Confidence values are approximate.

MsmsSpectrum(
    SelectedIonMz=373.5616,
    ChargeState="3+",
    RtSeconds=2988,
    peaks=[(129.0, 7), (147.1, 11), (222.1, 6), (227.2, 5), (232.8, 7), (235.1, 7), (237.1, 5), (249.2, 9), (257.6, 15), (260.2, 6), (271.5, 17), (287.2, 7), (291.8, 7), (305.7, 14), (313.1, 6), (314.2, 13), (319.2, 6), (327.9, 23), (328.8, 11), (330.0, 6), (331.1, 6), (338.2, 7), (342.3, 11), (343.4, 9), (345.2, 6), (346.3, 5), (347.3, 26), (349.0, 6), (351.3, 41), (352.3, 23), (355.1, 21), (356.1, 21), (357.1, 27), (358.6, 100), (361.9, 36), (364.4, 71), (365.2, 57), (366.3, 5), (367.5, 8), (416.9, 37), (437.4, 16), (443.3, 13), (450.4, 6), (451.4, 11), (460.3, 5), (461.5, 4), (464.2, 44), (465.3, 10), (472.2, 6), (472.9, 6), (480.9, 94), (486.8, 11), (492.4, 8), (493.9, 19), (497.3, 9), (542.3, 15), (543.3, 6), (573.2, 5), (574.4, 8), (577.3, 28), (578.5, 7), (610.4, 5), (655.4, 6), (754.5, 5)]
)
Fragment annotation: 147.1 -> y1, 365.2 -> y3, 464.2 -> y4, 232.8 -> y4^2+, 577.3 -> y5, 416.9 -> y7^2+, 480.9 -> y8^2+, 287.2 -> b2, 222.1 -> b3^2+, 542.3 -> b4, 271.5 -> b4^2+, 655.4 -> b5, 754.5 -> b6, 451.4 -> b7^2+, 486.8 -> b8^2+, 366.3 -> y3 isotope, 465.3 -> y4 isotope, 543.3 -> b4 isotope, 578.5 -> y5 isotope
Putative peptide: (cam)-TQRVLVFAK
Est. probability: 0.80
Also possible: none found

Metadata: The specimen is from Bacillus subtilis subsp. subtilis str. 168. Enzyme used for proteolysis: trypsin. The data were collected using CID fragmentation. Fragment masses are of low resolution, good to about 0.5 m/z.